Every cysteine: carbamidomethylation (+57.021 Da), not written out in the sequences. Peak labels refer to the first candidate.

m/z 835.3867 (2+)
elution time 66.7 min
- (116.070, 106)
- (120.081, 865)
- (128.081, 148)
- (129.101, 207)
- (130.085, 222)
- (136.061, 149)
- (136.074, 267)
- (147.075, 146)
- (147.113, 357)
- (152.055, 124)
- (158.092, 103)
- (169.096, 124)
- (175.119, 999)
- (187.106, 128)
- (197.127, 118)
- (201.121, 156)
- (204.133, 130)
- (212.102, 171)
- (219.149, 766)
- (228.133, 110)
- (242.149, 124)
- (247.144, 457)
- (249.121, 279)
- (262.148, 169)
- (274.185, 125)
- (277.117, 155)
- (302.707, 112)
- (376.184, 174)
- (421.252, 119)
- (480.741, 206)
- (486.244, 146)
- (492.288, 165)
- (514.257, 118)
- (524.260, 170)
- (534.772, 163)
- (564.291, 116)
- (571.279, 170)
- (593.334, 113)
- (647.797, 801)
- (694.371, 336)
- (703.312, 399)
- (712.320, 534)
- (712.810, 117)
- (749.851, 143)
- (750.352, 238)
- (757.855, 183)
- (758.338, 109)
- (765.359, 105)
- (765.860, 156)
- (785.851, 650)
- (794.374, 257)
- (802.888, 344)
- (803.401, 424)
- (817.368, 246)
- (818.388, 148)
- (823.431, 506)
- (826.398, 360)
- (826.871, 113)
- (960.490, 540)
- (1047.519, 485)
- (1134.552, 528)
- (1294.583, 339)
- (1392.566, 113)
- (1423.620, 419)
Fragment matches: 120.081 is F immonium; 158.092 is y1-NH3; 175.119 is y1; 219.149 is a2; 247.144 is b2; 249.121 is internal FE-CO; 274.185 is y2; 277.117 is internal FE; 376.184 is b3; 421.252 is y3; 480.741 is y8++; 492.288 is y4; 524.260 is y9++; 593.334 is y5; 647.797 is y11++; 703.312 is y12-H2O++; 712.320 is y12++; 785.851 is y13++; 823.431 is y7; 826.871 is precursor-NH3++; 960.490 is y8; 1047.519 is y9; 1134.552 is y10; 1294.583 is y11; 1423.620 is y12
Match: VFECSSHETTAFVR
Confidence: secure, 99%
PTMs: only the fixed ones
Elemental formula: C72H108N20O24S
Calculated monoisotopic mass: 1668.7566 Da
Intensity explained: 59%
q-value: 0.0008
Protein match: PAN domain protein (noah-2, Q9XUE5)
Species: Caenorhabditis elegans
Neutral mass: 1668.759 Da
Termini: one end was not made by the enzyme

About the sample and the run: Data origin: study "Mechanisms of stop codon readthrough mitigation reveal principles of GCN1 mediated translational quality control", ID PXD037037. The study covers Caenorhabditis elegans and Homo sapiens. The digest was prepared with trypsin. Fragment spectra were generated by HCD and measured on Q Exactive HF.